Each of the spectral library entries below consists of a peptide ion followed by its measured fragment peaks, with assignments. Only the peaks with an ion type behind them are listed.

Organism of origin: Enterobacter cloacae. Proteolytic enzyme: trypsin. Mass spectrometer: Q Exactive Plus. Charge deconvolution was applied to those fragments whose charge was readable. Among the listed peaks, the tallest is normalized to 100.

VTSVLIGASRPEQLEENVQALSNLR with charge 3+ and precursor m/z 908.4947
201.124 3 b2
213.160 2 int. VL
270.146 11 b3-18
288.156 5 b3
300.193 2 int. SVL
359.230 2 a4
369.214 6 b4-18
387.225 3 b4
401.241 7 int. TSVL
472.315 2 a5
482.301 5 b5-18
489.280 6 y4
500.309 4 b5
595.386 1 b6-18
602.365 4 y5
673.403 7 y6
801.461 16 y7
900.532 4 y8
953.509 2 b18-17(2+)
984.589 4 b10
1014.567 9 y9
1143.606 5 y10
1262.195 5 y23(2+)
1272.652 3 y11
1739.898 2 y15
1895.997 3 y16
1983.025 11 y17
2037.045 2 y18-17
2054.070 16 y18
2094.063 12 y19-17
2111.087 100 y19
2207.160 5 y20-17
2224.172 65 y20
2320.236 5 y21-17
2337.257 45 y21
2436.336 6 y22
2624.386 2 y24
Chance of being right: 99%

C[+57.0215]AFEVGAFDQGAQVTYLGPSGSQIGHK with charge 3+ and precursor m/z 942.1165
204.081 17 a2
232.076 24 b2
257.125 3 int. QGA
277.119 11 int. FE
341.194 8 y3
348.157 3 int. AFE
351.148 3 a3
376.188 6 int. FEV
379.144 36 b3
391.163 4 int. FDQ
454.279 5 y4
480.193 5 a4
508.188 25 b4
579.264 5 a5
589.247 3 b5-18
607.255 10 b5
664.284 4 b6
669.371 3 y6
726.393 6 y7
735.312 7 b7
813.430 5 y8
882.383 5 b8
892.468 3 y9-18
910.477 48 y9
949.488 7 y10-18
967.499 100 y10
1062.574 3 y11-18
1080.582 40 y11
1182.492 10 b11
1214.594 3 y24-18(2+)
1243.647 29 y12
1253.530 4 b12
1326.679 4 y13-18
1344.695 49 y13
1443.762 19 y14
1554.794 6 y15-17
1571.821 9 y15
1642.868 3 y16
1699.881 12 y17
1810.919 6 y18-17
1827.932 3 y18
1942.968 4 y19
2090.035 7 y20
2201.069 4 y22-17
2218.095 26 y22
2317.161 11 y23
2446.209 5 y24
2593.276 6 y25
Chance of being right: 99%

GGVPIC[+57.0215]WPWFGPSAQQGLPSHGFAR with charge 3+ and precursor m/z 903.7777
211.144 7 int. PI
256.146 4 int. WP-28
284.140 9 int. WP
311.172 3 b4
319.122 6 int. C[+57.0215]W-28
347.117 4 int. C[+57.0215]W
371.175 24 int. PIC[+57.0215]
431.209 5 int. PWF
450.247 7 y4
488.233 3 int. PWFG
557.253 9 int. PIC[+57.0215]W
584.285 4 b6
674.335 4 y6
742.370 7 a7
770.368 4 b7
771.390 75 y7
840.390 5 int. PIC[+57.0215]WPW
884.478 4 y8
941.497 25 y9
1052.533 8 y10-17
1069.555 18 y10
1179.593 3 y11-18
1197.610 14 y11
1268.658 4 y12
1355.677 3 y13
1452.736 22 y14
1509.757 45 y15
1656.826 32 y16
1842.907 15 y17
1922.939 7 y18-17
1939.960 100 y18
2109.021 6 y19-17
2126.038 25 y19
2286.079 11 y20
2496.211 17 y22
Chance of being right: 99%